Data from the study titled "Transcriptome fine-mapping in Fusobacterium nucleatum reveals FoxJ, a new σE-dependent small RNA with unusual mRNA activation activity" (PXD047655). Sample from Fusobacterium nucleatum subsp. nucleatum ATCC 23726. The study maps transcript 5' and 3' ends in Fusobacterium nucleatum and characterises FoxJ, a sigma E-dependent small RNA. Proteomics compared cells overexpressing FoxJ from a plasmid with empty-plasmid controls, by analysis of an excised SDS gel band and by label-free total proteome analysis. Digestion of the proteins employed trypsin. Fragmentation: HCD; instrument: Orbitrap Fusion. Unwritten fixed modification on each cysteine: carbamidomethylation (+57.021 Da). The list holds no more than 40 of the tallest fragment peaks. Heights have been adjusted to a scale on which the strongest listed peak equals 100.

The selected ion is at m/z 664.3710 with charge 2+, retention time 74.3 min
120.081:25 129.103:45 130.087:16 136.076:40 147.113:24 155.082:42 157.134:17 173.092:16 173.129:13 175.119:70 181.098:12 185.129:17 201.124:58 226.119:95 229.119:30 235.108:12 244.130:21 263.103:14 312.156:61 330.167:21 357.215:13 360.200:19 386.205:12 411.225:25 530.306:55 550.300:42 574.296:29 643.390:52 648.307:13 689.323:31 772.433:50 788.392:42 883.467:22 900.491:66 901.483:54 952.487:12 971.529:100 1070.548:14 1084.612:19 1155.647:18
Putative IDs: {"ATALAQEIGLGQR": 0.99}
Calculated mass: 1326.7256 Da
Explained intensity: 52%
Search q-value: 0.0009
Neutral mass: 1326.727 Da
Peptide ends: one end was not made by the enzyme
Residues the ladder does not order: A1-T2, G9-L10, G11-Q12
Labelled peaks: 971.529 [y9]; 226.119 [b3-H2O]; 175.119 [y1]; 900.491 [y8]; 530.306 [y5]; 643.390 [y6]; 772.433 [y7]; 155.082 [b2-H2O]; 883.467 [y8-NH3]; 244.130 [b3]; 360.200 [y3]; 1084.612 [y10]; 1155.647 [y11]; 157.134 [int(AL-CO)]; 185.129 [int(AL)]; 173.092 [b2]; 357.215 [b4]